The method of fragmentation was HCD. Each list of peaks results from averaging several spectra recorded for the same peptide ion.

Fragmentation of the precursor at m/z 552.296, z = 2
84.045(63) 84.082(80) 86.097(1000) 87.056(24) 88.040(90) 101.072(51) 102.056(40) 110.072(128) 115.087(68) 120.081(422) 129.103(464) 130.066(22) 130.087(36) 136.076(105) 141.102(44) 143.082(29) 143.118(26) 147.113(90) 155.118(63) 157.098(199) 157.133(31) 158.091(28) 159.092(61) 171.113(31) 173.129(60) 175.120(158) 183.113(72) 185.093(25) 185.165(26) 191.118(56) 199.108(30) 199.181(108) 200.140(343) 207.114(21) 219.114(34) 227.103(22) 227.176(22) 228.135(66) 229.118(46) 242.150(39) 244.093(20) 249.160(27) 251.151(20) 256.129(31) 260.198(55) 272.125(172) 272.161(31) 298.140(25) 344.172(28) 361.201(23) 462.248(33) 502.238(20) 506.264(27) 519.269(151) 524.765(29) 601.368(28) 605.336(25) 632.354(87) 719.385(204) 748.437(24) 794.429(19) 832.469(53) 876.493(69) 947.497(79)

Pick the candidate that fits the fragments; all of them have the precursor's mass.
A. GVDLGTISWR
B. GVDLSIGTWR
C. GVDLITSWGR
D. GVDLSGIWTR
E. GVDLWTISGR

B, i.e. GVDLSIGTWR. Matched b and y fragment ions: 7 for A, 10 for B, 6 for C, 8 for D and 6 for E.

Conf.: almost certain
Annotation: 86.097 is immonium L/I; 88.040 is immonium D; 129.103 is a2; 143.118 is internal IG-CO; 157.098 is b2; 158.091 is y1-NH3; 159.092 is immonium W; 171.113 is internal IG; 175.120 is y1; 229.118 is internal DL; 272.125 is b3; 272.161 is internal IGT; 344.172 is y2-NH3; 361.201 is y2; 462.248 is y3; 502.238 is y4-NH3; 519.269 is y4; 632.354 is y5; 719.385 is y6; 832.469 is y7; 947.497 is y8